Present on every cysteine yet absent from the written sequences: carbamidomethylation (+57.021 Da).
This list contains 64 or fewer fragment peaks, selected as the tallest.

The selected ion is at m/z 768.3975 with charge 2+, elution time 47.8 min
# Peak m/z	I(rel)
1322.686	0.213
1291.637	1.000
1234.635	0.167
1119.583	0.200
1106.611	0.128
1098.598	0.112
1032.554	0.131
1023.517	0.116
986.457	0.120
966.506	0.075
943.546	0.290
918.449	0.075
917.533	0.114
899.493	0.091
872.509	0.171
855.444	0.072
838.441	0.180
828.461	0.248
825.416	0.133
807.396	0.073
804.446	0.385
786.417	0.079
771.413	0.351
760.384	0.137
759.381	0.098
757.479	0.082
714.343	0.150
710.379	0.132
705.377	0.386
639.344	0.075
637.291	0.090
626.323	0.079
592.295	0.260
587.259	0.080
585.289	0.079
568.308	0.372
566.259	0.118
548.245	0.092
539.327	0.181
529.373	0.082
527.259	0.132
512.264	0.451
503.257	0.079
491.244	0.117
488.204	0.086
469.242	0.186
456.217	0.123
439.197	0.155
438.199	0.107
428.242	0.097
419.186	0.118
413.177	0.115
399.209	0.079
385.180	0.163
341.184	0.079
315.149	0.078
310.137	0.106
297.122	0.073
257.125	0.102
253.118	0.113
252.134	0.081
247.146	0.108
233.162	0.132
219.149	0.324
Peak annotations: {"a2": 233.16, "y2": 253.12, "y3": 310.14, "y4": 438.20, "y5": 566.26, "y6": 637.29, "prec-H2O++": 759.38, "y8": 807.40, "b8": 828.46, "b9": 899.49, "y9-NH3": 918.45, "b11": 1098.60}
Putative IDs:
- FLPATAQVAAQQGAY (probable)
Molecular formula: C70H106N18O21 | Intensity explained: 13% | Bond coverage: 7 of 14 | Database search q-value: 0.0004 | Neutral mass: 1534.780 Da | Specificity: one end was not made by the enzyme | Residues whose order the peaks leave open: F1-Q7, A14-Y15

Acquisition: The material is from Arabidopsis thaliana. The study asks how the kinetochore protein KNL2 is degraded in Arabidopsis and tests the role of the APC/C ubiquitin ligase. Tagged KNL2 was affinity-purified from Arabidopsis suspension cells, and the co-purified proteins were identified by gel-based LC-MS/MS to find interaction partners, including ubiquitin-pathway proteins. Conditions of this sample: extract: IgG bead affinity purification, in-gel tryptic digest. The digesting enzyme was trypsin. Instrument for these spectra: maXis.